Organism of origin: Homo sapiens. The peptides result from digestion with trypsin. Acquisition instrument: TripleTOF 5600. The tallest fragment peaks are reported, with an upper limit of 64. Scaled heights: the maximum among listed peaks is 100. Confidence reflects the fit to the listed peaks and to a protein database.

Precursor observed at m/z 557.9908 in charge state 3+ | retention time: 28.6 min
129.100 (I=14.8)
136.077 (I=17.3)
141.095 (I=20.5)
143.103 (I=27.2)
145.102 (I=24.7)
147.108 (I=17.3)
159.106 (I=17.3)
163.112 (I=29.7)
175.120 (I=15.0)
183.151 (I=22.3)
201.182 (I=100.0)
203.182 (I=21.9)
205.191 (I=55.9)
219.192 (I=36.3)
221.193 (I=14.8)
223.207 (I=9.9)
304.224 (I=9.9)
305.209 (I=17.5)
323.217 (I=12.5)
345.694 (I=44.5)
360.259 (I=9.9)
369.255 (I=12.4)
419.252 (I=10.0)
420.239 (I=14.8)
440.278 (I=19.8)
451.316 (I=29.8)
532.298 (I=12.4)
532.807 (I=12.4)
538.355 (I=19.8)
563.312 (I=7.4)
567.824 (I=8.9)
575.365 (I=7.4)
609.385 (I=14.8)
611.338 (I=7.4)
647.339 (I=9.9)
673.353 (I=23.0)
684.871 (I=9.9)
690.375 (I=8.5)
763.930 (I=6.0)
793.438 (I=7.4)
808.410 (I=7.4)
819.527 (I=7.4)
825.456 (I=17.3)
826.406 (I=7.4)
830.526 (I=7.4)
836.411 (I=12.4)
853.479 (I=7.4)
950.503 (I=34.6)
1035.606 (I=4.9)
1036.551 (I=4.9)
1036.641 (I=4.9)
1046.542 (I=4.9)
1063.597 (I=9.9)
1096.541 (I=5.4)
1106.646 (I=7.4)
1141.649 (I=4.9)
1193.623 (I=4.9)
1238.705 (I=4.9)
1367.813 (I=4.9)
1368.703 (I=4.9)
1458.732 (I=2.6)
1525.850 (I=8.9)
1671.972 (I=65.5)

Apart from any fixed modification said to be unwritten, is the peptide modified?
Yes (an iTRAQ 8-plex tag on the N-terminus and an iTRAQ 8-plex tag on K9).

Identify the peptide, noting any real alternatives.
[iTRAQ8plex]-NRDYPLASK[iTRAQ8plex] 99%

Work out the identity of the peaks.
Imm-Y: 136.08
b3^2: 345.69
b1: 419.25
y1: 451.32
b6^2: 532.30
y2: 538.36
b7^2: 567.82
b2: 575.37
y3: 609.39
b8^2: 611.34
b3-NH3: 673.35
b3: 690.38
y5: 819.53
b4-NH3: 836.41
b5: 950.50
b6-NH3: 1046.54
b6: 1063.60
prec: 1671.97

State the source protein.
Inosine-5'-monophosphate dehydrogenase 1 (IMPDH1, P20839), residues 230 to 238; it is shared, with other genes numbering 1.